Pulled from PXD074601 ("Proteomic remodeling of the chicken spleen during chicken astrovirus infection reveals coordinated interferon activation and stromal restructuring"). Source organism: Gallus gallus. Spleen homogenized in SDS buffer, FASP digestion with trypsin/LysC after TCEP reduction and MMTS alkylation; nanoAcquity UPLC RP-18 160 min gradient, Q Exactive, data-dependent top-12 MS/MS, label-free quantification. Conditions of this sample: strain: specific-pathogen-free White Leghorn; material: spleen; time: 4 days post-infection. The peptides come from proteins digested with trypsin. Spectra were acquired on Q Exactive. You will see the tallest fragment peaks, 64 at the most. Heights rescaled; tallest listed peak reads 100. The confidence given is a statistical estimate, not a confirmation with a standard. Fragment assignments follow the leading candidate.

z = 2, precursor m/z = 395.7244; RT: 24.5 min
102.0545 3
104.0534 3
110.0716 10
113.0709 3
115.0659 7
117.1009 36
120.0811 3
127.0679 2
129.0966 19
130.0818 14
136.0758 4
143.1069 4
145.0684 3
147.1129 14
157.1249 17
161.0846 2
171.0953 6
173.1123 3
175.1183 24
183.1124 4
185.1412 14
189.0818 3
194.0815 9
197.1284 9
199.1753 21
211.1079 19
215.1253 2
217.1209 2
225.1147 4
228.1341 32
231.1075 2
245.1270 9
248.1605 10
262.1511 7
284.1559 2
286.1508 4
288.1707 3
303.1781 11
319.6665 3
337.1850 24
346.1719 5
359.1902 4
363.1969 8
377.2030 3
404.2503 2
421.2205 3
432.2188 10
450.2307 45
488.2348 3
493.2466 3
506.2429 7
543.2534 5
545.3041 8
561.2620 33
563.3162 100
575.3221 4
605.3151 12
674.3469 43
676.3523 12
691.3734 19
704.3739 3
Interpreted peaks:
- y1 +R, 175.1183
- y2 +S, 262.1511
- y3 +T, 363.1969
- y4 +S, 450.2307
- y5 +L, 563.3162
- y6 +Q, 691.3734
- b2 +VQ, 228.1341
- y2-NH3, 245.1270
- y3-NH3, 346.1719
- y4-H2O, 432.2188
- y5-H2O, 545.3041
- y6-NH3, 674.3469
- y6-H2O++, 337.1850
- b2-NH3, 211.1079
Peptide: VQLSTSR, 99%
Modified residues: none; Mass error: -0.3 ppm; Explained intensity: 50%; Source protein: RNA binding motif protein 4B (LOC100859276, A0A8V0X364); Location: 143-149; Protein's organism: Gallus gallus; Order taken from the database: none